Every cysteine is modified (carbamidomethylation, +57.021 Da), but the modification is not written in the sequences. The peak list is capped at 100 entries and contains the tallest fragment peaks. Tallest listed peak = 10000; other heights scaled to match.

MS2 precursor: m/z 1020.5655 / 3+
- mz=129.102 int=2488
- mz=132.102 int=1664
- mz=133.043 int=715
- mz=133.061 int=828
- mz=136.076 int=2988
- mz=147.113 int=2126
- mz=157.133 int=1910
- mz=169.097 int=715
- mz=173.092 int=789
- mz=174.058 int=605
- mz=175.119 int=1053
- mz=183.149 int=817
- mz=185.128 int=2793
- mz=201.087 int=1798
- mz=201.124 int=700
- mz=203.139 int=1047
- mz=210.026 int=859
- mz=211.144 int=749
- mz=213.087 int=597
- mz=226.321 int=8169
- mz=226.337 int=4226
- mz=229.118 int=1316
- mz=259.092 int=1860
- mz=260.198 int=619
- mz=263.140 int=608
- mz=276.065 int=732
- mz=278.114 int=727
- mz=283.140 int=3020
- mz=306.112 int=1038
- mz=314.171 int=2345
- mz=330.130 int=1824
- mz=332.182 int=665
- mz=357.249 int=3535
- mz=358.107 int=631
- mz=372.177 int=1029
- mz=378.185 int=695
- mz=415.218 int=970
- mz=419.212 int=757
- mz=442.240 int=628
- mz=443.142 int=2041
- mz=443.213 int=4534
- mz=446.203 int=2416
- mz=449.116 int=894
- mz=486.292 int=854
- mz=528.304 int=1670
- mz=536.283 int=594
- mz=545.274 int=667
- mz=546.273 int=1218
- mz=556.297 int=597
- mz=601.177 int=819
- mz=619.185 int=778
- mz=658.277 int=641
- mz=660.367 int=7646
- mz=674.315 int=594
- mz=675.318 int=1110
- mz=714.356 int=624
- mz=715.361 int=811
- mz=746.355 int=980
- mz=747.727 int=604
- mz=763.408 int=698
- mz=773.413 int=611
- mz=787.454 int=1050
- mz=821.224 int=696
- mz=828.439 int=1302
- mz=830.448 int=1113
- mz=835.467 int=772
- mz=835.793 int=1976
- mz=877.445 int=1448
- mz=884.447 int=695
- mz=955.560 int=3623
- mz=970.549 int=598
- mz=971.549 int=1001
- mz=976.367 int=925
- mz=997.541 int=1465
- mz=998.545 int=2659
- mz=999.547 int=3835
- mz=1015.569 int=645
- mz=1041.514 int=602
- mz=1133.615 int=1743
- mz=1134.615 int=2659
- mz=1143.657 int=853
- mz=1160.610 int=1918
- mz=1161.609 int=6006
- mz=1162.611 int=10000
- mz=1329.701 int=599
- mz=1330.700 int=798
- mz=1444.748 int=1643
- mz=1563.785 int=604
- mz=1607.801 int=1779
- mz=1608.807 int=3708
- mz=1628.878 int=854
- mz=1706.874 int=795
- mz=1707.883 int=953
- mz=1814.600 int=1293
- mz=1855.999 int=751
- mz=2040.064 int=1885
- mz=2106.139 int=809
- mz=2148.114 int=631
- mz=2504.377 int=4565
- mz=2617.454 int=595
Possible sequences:
1. LAEELPSLTHLNLSGNNLKDISTLEPLK, probability 0.90
Modifications: none
Elemental formula: C135H227N35O45
Precursor error: +6.4 ppm
Explained intensity: 25%
Backbone bonds with an ion: 14 of 27
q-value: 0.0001
Source protein: Acidic leucine-rich nuclear phosphoprotein 32 family member B (Anp32b, Q9EST6)
Protein's organism: Rattus norvegicus
Ion assignments: 129.102 -> y1-H2O, 147.113 -> y1, 157.133 -> a2, 185.128 -> b2, 260.198 -> y2, 314.171 -> b3, 330.130 -> internal AEE, 357.249 -> y3, 372.177 -> internal EEL, 415.218 -> a4, 443.213 -> b4, 486.292 -> y4, 528.304 -> a5, 536.283 -> internal PSLTH, 556.297 -> b5, 787.454 -> y7, 998.545 -> y9-NH3, 1015.569 -> y9, 1143.657 -> y10, 1628.878 -> y15, 1855.999 -> y17, 2106.139 -> y19, 2504.377 -> y23, 2617.454 -> y24

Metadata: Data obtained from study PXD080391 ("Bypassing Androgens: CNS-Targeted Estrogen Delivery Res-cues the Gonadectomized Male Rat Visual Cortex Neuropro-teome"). organism=Rattus norvegicus. The sample: strain: Brown Norway; material: visual cortex. Proteins were proteolysed with trypsin. Data acquired on Orbitrap Exploris 480.